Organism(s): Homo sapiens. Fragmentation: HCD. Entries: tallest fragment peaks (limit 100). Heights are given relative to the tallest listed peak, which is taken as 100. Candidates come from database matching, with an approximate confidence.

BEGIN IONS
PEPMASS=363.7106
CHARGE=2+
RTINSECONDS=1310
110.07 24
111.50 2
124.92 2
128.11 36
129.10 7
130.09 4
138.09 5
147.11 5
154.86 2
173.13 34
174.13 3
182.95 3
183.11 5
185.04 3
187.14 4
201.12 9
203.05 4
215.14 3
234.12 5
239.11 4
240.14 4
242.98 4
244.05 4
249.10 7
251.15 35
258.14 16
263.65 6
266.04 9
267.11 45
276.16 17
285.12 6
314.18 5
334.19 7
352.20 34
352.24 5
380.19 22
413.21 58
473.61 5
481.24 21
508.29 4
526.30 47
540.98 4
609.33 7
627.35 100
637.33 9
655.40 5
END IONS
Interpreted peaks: y_1 at 147.11, y_2 at 276.16, y_3 at 413.21, y_4 at 526.30, y_4^2 at 263.65, y_5 at 627.35, y_5^2 at 314.18, b_2 at 201.12, y_1-H2O at 129.10, y_1-NH3 at 130.09, y_2-H2O at 258.14, y_4-H2O at 508.29, y_5-H2O at 609.33, b_2-H2O at 183.11, a_2 at 173.13, internal-TL-CO at 187.14, internal-TL at 215.14, internal-HE-CO at 239.11, internal-HE-H2O at 249.10, internal-LH at 251.15, internal-HE at 267.11, internal-TLH-H2O at 334.19, internal-TLH at 352.20, internal-LHE at 380.19, internal-TLHE at 481.24, imm H at 110.07
Peptide matches:
1. VTLHEK, probability 0.85
2. VTIHEK, probability 0.15
Bonds covered: 5 of 5 | Neutral mass: 725.407 Da